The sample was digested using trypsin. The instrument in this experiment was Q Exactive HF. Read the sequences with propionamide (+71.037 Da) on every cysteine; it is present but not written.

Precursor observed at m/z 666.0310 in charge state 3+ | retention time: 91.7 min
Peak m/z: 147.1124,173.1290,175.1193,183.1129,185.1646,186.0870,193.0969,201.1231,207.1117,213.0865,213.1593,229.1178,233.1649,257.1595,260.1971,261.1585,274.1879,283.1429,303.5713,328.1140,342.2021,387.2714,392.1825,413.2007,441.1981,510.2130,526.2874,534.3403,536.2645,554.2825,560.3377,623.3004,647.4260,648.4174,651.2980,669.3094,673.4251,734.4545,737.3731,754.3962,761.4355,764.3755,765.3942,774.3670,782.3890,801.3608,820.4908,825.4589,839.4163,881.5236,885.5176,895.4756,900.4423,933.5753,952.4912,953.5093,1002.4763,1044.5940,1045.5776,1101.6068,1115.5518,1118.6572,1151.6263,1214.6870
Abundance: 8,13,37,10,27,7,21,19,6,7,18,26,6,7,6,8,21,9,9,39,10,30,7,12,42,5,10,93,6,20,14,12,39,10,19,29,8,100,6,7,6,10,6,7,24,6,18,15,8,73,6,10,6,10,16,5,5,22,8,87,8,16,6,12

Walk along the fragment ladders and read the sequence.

The precursor ion (m/z 666.0310, charge 3+) has a neutral mass of 1995.071 Da.

y ions read from the C-terminal end; the starting point is water plus a proton (19.018):
y1 175.1193: +156.1015 = R
y2 274.1879: +99.0686 = V
y3 387.2714: +113.0835 = L/I
y4 534.3403: +147.0689 = F
y5 647.4260: +113.0857 = L/I
y6 734.4545: +87.0285 = S
y7 881.5236: +147.0691 = F
y8 1044.5940: +163.0704 = Y
y9 1101.6068: +57.0128 = G
y10 1214.6870: +113.0802 = L/I
Last y ion to whole peptide (MH+): 781.39 = an open gap

For the b series, read from the N-terminus and start from a proton (1.007):
b2 229.1178: +228.1105 = a gap consistent with D + L/I, or E + V, or M + P
b3 342.2021: +113.0843 = L/I
b5 554.2825: +212.0804 = a gap consistent with D + P
b6 669.3094: +115.0269 = D
b7 782.3890: +113.0796 = L/I
b8 895.4756: +113.0866 = L/I
b9 952.4912: +57.0156 = G
b10 1115.5518: +163.0606 = Y

Result: [gap 228.1105]L[gap 212.0804]DLLGYFSLFLVR, incomplete where a mass is shown. Each L may be isoleucine.

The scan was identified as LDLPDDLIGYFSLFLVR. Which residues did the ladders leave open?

The gap of 228.1105 is LD, calculated 228.111.
The gap of 212.0804 is PD, calculated 212.080.
Its calculated mass is 1995.072 Da, and the precursor gives 1995.071.

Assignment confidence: high, 99%
What each peak is:
ion	m/z
y1	175.1193
a2	201.1231
int. PD	213.0865
b2	229.1178
int. LF-CO	233.1649
y2-NH3	257.1595
int. LF	261.1585
y2	274.1879
int. PDD	328.1140
b3	342.2021
y3	387.2714
int. DLPD	441.1981
a5	526.2874
y4	534.3403
b5-H2O	536.2645
b5	554.2825
y5	647.4260
b6-H2O	651.2980
b6	669.3094
y6	734.4545
a7	754.3962
b7-H2O	764.3755
b7	782.3890
y7	881.5236
b8	895.4756
b9	952.4912
y8	1044.5940
y9	1101.6068
b10	1115.5518
y10	1214.6870
Likely interfering peptide: LVGQIFLGGSIVK/2 at m/z 665.91, with y1 147.1124, b2 213.1593, y6 560.3377, y7 673.4251, y8 820.4908, b9 885.5176, y9 933.5753, y11 1118.6572